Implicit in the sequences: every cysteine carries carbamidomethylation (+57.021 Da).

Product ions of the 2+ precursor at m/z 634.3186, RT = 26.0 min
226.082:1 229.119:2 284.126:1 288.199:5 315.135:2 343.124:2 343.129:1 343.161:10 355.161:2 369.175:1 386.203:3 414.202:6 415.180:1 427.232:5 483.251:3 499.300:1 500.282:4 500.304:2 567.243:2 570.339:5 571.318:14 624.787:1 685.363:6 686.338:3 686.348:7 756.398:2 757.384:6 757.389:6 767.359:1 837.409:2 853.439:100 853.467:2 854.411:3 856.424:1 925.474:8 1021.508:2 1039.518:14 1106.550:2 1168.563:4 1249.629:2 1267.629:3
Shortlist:
* VENAPADAPN(deam)IR (0.98)
Elemental formula: C53H86N16O20
Calculated mass: 1266.6204 Da
Precursor error: +1.7 ppm
Bonds covered: 8 of 11
Source protein: DUF4377 domain-containing protein (D1632_13640, A0A3M7LC77)
Protein positions: 48-59
Species: Chryseobacterium nematophagum
Residues whose order the peaks leave open: P9-R12
Explained peaks:
b2+ 229.12
PAD internal 284.13
b3+ 343.16
APAD internal 355.16
y3-NH3+ 386.20
b4+ 414.20
y4-NH3+ 483.25
y4+ 500.28
PADAPN(deam) internal 567.24
y5+ 571.32
y6+ 686.35
y7+ 757.38
y8-NH3+ 837.41
y9+ 925.47
y10-H2O+ 1021.51
y10+ 1039.52
y11+ 1168.56
prec+ 1267.63

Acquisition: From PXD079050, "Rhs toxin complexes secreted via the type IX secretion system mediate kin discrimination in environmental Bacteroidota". The sample comes from Chryseobacterium nematophagum. The sample: material: culture supernatant (secreted proteins); genotype: wild type; time: overnight culture; extract: TCA precipitation. Digestion: trypsin. Acquisition was done on timsTOF HT.